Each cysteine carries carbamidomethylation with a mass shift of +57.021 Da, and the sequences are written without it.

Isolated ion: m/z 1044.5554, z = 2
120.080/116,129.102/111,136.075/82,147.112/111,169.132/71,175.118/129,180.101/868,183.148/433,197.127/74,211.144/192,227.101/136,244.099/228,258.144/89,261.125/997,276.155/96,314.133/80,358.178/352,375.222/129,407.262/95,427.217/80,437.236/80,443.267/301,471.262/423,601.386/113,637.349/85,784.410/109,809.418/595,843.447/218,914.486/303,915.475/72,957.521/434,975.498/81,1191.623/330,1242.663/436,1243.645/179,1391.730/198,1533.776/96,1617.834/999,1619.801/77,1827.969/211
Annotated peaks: 147.112 [y1+ +K], 276.155 [y2+ +E], 375.222 [y3+ +V], 601.386 [y5+ +LI], 957.521 [y9+], 1191.623 [y11+ +FS], 1391.730 [y13+ +SL], 1617.834 [y15+ +PE], 809.418 [y15++], 1827.969 [y17+ +PL], 914.486 [y17++], 261.125 [b2+ +LM[Oxidation]], 358.178 [b3+ +P], 471.262 [b4+ +L], 129.102 [y1-H2O+], 258.144 [y2-H2O+], 843.447 [y8-NH3+], 197.127 [b2-CH4SO+], 407.262 [b4-CH4SO+], 443.267 [a4+], 183.148 [internal PL-CO], 211.144 [internal PL], 227.101 [internal PE], 314.133 [internal PES], 427.217 [internal LPES], 437.236 [internal PLPE], 637.349 [internal PLPESL], 120.080 [immonium F]
Potential peptides:
1. LM[Oxidation]PLPESLFSPSGDLIVEK | 0.99
Elemental formula: C95H154N20O30S
Calculated monoisotopic mass: 2087.0860 Da
Matched intensity: 75%
Protein: Uncharacterized protein (AXG93_339s1010, A0A176WAW9)
Residues: 269-287
Protein's organism: Marchantia polymorpha
Order taken from the database: L1-M2, P5-E6, S7-L8, F9-S10, P11-D14

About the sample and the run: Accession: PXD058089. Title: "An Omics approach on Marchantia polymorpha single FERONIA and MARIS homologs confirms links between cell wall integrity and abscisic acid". Material from Marchantia polymorpha was analysed. Experimental condition: run type: fraction series; material: thallus with rhizoids; pooled conditions: Tak-1, Tak-2, Mpfer-1, Mpmri-1; extract: strong cation exchange fractionation; fraction: SCX fraction 7. The protein sample was treated with trypsin for digestion. Setup: Q Exactive Plus, HCD.